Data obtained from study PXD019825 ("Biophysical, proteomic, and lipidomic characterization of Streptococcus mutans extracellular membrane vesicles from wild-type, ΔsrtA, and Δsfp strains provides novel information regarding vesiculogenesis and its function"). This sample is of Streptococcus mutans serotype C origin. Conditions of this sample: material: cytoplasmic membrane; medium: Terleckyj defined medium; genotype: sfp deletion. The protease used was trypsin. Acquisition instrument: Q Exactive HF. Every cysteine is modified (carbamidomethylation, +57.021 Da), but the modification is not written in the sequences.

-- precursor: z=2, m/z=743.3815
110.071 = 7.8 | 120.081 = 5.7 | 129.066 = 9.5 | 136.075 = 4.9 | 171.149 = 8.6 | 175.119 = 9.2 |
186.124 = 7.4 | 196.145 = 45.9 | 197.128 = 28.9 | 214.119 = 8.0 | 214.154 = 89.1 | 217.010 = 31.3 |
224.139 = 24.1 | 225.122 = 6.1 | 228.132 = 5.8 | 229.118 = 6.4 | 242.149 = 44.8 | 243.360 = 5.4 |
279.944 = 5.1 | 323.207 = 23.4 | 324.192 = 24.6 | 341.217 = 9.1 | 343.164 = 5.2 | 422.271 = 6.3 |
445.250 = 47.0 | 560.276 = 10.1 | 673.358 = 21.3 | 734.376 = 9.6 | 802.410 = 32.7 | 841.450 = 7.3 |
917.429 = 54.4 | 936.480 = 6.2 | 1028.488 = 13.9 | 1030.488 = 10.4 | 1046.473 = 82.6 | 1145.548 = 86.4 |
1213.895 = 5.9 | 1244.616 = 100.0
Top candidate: QIVVEDELDNGVR
Reliability: near certain
Error: +0.9 ppm
Explained intensity: 75%
Bonds covered: 9 of 12
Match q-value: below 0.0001
Organism: Streptococcus mutans
Residues whose order the peaks leave open: Q1-I2, N10-V12
Fragment annotation:
  1244.616 y11
  214.154 a2
  1145.548 y10
  1046.473 y9
  917.429 y8
  445.250 y4
  242.149 b2
  802.410 y7
  324.192 b3-NH3
  224.139 b2-H2O
  323.207 b3-H2O
  673.358 y6
  560.276 y5
  734.376 prec-H2O^2
  175.119 y1
  341.217 b3
  229.118 int. VE
  422.271 b4-H2O
  225.122 b2-NH3